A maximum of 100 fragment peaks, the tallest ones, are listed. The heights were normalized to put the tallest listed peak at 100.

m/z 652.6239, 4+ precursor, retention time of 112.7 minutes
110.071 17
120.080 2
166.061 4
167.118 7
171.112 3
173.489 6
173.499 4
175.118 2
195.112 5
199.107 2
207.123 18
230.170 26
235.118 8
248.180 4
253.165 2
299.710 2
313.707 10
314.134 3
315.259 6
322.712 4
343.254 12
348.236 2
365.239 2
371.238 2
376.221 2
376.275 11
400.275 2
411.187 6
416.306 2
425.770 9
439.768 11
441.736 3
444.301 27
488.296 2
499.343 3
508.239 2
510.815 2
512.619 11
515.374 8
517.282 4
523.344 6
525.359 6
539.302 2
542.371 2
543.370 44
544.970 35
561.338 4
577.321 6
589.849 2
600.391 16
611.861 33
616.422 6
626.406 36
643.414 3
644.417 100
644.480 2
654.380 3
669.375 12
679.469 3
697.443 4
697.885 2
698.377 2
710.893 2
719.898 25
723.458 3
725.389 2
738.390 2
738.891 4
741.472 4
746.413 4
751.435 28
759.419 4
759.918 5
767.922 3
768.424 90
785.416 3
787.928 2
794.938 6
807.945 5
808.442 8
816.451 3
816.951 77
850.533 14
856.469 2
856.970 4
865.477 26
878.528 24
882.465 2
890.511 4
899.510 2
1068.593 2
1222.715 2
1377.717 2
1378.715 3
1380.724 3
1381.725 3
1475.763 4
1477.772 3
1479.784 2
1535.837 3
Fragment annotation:
m/z 376.275: y1
m/z 523.344: y2
m/z 654.380: y3
m/z 751.435: y4
m/z 376.221: y4++
m/z 510.815: y6++
m/z 561.338: y7++
m/z 1222.715: y8
m/z 611.861: y8++
m/z 669.375: y9++
m/z 719.898: y10++
m/z 1535.837: y11
m/z 768.424: y11++
m/z 512.619: y11+++
m/z 816.951: y12++
m/z 544.970: y12+++
m/z 865.477: y13++
m/z 577.321: y13+++
m/z 343.254: b1
m/z 444.301: b2
m/z 543.370: b3
m/z 644.417: b4
m/z 741.472: b5
m/z 878.528: b6
m/z 439.768: b6++
m/z 488.296: b7++
m/z 890.511: y5-NH3
m/z 710.893: y10-H2O++
m/z 759.419: y11-H2O++
m/z 759.918: y11-NH3++
m/z 807.945: y12-H2O++
m/z 808.442: y12-NH3++
m/z 856.469: y13-H2O++
m/z 856.970: y13-NH3++
m/z 525.359: b3-H2O
m/z 626.406: b4-H2O
m/z 723.458: b5-H2O
m/z 315.259: a1
m/z 416.306: a2
m/z 515.374: a3
m/z 616.422: a4
m/z 850.533: a6
m/z 167.118: int. PP-CO
m/z 171.112: int. TP-CO
m/z 195.112: int. PP
m/z 199.107: int. TP
m/z 207.123: int. PH-CO
m/z 235.118: int. PH
m/z 314.134: int. PTD
m/z 371.238: int. TLR
m/z 411.187: int. PPTD
m/z 508.239: int. PPPTD
m/z 110.071: imm. H
m/z 120.080: imm. F
m/z 230.170: whole tag
Assignment: (+229.16)-LTVTPHPPPTDTTLRPMFK(+229.16)
ID confidence: 99%
Mods: a TMT 6/10/11-plex tag on the N-terminus and a TMT 6/10/11-plex tag on K19
Precursor mass error: +0.2 ppm
Backbone bonds with an ion: 17 of 18
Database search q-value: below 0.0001
Precursor neutral mass: 2606.466 Da

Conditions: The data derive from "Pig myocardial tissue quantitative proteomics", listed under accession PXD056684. The material is from Sus scrofa domesticus. The sample: strain: Large White; material: myocardial tissue. Digest: trypsin. Tandem mass spectra were obtained on Orbitrap Fusion by means of HCD fragmentation.